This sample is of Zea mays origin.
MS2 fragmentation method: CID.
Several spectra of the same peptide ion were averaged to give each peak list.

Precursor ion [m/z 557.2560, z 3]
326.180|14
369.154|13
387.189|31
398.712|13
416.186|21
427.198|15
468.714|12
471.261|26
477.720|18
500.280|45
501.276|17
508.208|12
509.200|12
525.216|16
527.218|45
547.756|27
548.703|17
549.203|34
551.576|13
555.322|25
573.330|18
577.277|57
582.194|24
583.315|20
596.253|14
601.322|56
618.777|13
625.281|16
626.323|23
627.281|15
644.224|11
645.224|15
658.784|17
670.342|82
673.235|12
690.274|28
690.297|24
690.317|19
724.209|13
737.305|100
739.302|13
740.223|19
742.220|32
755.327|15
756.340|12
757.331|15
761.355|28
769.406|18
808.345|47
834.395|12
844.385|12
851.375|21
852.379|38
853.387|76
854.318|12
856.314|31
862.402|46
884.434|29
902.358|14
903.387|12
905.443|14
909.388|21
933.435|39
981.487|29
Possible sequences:
1) RTEITC[Carbamidomethyl]TAC[Carbamidomethyl]GGHLGH (very strong)
What each peak is:
| m/z | ion |
|---|---|
| 326.180 | y3 |
| 369.154 | y7++ |
| 387.189 | b3 |
| 500.280 | b4 |
| 501.276 | b4 iso1 |
| 551.576 | p-NH3+++ |
| 573.330 | a5 |
| 577.277 | y6 |
| 583.315 | b5-H2O |
| 601.322 | b5 |
| 737.305 | y7 |
| 757.331 | y14++ |
| 761.355 | b6 |
| 808.345 | y8 |
| 834.395 | a7 |
| 844.385 | b7-H2O |
| 862.402 | b7 |
| 905.443 | a8 |
| 909.388 | y9 |
| 933.435 | b8 |